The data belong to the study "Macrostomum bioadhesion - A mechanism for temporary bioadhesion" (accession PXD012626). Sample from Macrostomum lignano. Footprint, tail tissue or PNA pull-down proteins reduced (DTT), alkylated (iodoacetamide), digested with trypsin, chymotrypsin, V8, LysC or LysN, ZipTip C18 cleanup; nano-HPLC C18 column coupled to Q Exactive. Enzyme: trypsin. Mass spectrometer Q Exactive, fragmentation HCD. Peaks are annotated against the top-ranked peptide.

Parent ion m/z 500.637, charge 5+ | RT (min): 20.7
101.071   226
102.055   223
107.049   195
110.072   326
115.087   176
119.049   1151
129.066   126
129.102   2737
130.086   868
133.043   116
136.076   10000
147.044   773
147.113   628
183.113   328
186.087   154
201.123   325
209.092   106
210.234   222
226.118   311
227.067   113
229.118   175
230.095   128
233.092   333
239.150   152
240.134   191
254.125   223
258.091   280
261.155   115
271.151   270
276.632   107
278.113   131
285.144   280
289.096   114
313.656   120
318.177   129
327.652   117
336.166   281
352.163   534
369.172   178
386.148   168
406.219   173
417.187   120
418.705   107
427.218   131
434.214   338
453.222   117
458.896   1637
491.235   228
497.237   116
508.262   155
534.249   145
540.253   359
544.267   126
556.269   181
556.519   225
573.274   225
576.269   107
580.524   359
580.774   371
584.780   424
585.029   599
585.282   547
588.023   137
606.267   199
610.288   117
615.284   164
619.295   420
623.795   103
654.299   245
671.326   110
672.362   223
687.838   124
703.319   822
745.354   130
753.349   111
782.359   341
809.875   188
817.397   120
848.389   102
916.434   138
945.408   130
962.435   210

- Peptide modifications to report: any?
  The answer is yes: carbamidomethylation on C12 and carbamidomethylation on C16.

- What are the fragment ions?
  147.113 -> y1 +K; 261.155 -> y2 +N; 318.177 -> y3 +G; 606.267 -> y5 +C(+57.02)Q; 703.319 -> y6 +P; 352.163 -> y6 2+; 687.838 -> y11 2+; 458.896 -> y11 3+; 745.354 -> y12 2+ +D; 497.237 -> y12 3+; 809.875 -> y13 2+ +E; 540.253 -> y13 3+; 573.274 -> y14 3+ +V; 278.113 -> b2 +YN; 434.214 -> b3 +R; 654.299 -> b5 +YG; 327.652 -> b5 2+; 782.359 -> b6 +Q; 129.102 -> y1-H2O; 130.086 -> y1-NH3; 417.187 -> b3-NH3; 406.219 -> a3; 186.087 -> internal GQ; 201.123 -> internal VE-CO; 229.118 -> internal VE; 230.095 -> internal PC(+57.02)-CO; 258.091 -> internal PC(+57.02); 271.151 -> internal NR; 289.096 -> internal C(+57.02)Q; 386.148 -> internal PC(+57.02)Q; 491.235 -> internal NRYG; 544.267 -> internal VRC(+57.02)Q; 101.071 -> Imm-Q; 102.055 -> Imm-E; 133.043 -> Imm-C(cam); 136.076 -> Imm-Y

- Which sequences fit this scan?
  {"YNRYGQVEDVRC(+57.02)QKPC(+57.02)QGNK": "99%"}

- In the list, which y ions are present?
  y1, y2, y3, y5, y6, y11, y12, y13 and y14.

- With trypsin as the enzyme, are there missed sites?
  It contains 2, located after R3 and R11.

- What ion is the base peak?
  Peak m/z 136.076 -> Imm-Y: the immonium ion of tyrosine.